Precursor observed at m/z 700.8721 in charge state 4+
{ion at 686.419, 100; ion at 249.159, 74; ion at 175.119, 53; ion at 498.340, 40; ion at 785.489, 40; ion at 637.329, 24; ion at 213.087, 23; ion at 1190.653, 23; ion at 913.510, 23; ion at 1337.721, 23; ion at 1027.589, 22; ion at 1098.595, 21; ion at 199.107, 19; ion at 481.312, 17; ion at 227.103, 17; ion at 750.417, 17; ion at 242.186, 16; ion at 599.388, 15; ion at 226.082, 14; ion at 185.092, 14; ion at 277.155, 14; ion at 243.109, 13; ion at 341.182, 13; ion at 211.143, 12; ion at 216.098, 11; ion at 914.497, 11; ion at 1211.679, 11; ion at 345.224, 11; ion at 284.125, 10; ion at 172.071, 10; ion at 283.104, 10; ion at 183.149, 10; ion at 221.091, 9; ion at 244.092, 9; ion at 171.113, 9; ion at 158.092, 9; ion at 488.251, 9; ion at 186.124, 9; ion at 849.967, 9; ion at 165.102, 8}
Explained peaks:
175.119 y1
498.340 y4
599.388 y5
686.419 y6
785.489 y7
1027.589 y9
1190.653 y10
1337.721 y11
277.155 b2
158.092 y1-NH3
481.312 y4-NH3
249.159 a2
171.113 int. TP-CO
172.071 int. GN
183.149 int. PL-CO
199.107 int. TP
211.143 int. PL
216.098 int. SQ
221.091 int. YG
242.186 int. LK
243.109 int. NQ
244.092 int. QD
Top candidate: IYGNQDTSSQLKKFYNQVSTPLLR (very likely, 90%)
Elemental formula: C125H198N34O39
Mass error: +1.3 ppm
Matched intensity: 68%
Cleavages seen: 9 of 23
Protein match: Inter-alpha-trypsin inhibitor heavy chain 2 (ITIH2, F7DAF6)
Organism: Equus caballus
Order not shown by the fragments: I1-Y2, G3-K13, N16-Q17, P21-L23

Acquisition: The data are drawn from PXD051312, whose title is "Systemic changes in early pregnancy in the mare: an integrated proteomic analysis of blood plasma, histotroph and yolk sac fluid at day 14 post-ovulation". The sample was obtained from Equus caballus. Digested with trypsin. Spectra were acquired by HCD fragmentation.